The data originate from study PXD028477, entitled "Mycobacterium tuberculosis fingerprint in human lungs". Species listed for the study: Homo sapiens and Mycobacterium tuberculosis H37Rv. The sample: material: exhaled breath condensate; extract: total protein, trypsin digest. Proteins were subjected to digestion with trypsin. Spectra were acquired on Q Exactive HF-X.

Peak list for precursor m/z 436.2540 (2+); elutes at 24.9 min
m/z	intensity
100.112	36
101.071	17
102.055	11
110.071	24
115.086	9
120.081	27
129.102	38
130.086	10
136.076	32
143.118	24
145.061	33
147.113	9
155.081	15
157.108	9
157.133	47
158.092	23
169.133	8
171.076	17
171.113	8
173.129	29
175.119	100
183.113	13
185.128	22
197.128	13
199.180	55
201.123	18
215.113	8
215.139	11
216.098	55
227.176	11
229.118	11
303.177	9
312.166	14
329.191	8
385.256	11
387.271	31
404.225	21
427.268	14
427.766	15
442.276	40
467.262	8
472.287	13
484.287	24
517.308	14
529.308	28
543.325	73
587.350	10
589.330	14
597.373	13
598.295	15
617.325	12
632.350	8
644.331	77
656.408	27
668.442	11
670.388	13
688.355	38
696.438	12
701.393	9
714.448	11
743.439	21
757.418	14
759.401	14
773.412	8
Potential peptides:
* SGALTGPLR [near certain, 99%]
Modified residues: none | Chemical formula: C37H66N12O12 | Calculated mass: 870.4923 Da | Share of listed intensity explained: 27% | Backbone bonds with an ion: 6 of 8 | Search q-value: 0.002 | Protein's organism: Mycobacterium tuberculosis | Stretches of unproven order: S1-G2, P7-L8
Annotated peaks:
100.112	36	unassigned
101.071	17	unassigned
102.055	11	unassigned
110.071	24	unassigned
115.086	9	unassigned
120.081	27	unassigned
129.102	38	unassigned
130.086	10	unassigned
136.076	32	unassigned
143.118	24	unassigned
145.061	33	b2
147.113	9	unassigned
155.081	15	unassigned
157.108	9	y1-H2O
157.133	47	unassigned
158.092	23	y1-NH3
169.133	8	unassigned
171.076	17	unassigned
171.113	8	unassigned
173.129	29	unassigned
175.119	100	y1
183.113	13	unassigned
185.128	22	unassigned
197.128	13	unassigned
199.180	55	unassigned
201.123	18	unassigned
215.113	8	unassigned
215.139	11	unassigned
216.098	55	b3
227.176	11	unassigned
229.118	11	unassigned
303.177	9	unassigned
312.166	14	unassigned
329.191	8	unassigned
385.256	11	y3
387.271	31	unassigned
404.225	21	unassigned
427.268	14	unassigned
427.766	15	unassigned
442.276	40	y4
467.262	8	unassigned
472.287	13	unassigned
484.287	24	unassigned
517.308	14	unassigned
529.308	28	unassigned
543.325	73	y5
587.350	10	unassigned
589.330	14	unassigned
597.373	13	unassigned
598.295	15	unassigned
617.325	12	unassigned
632.350	8	unassigned
644.331	77	unassigned
656.408	27	y6
668.442	11	unassigned
670.388	13	unassigned
688.355	38	unassigned
696.438	12	unassigned
701.393	9	unassigned
714.448	11	unassigned
743.439	21	unassigned
757.418	14	unassigned
759.401	14	unassigned
773.412	8	unassigned